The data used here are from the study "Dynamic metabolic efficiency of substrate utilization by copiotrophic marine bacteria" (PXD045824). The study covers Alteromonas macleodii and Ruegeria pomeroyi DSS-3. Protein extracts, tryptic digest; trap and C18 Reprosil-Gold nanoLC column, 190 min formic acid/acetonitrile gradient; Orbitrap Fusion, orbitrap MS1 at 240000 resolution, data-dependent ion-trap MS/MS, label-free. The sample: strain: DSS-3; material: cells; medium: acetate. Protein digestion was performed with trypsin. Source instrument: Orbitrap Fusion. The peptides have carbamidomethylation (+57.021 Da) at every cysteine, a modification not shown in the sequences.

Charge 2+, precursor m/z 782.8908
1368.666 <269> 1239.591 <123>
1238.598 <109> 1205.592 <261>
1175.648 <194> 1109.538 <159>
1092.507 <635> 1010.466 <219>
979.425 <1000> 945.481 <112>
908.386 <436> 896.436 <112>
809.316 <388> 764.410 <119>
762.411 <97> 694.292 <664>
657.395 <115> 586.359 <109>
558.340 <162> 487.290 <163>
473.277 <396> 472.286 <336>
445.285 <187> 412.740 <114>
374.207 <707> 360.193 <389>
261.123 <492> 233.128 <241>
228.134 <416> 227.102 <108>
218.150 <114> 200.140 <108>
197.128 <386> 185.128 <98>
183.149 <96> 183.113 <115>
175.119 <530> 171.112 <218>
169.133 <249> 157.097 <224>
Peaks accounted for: y1+ +R 175.119; y7+ 694.292; y8+ +D 809.316; y9+ +V 908.386; y10+ +A 979.425; y11+ +I 1092.507; y12+ +L 1205.592; y13+ +Y 1368.666; b2+ +VP 197.128; b3+ +Y 360.193; b4+ +L 473.277; b5+ +I 586.359; b6+ +A 657.395; a2+ 169.133; internal AV 171.112; internal IA 185.128; internal PY-CO 233.128; internal PY 261.123; internal PYL 374.207; internal PYLI 487.290
Putative peptide: VPYLIAVDGGGTSCR
P(correct): 0.99
Formula: C67H109N19O22S
Theoretical neutral mass: 1563.7715 Da
Matched intensity: 71%
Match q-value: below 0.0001
Protein's organism: Ruegeria pomeroyi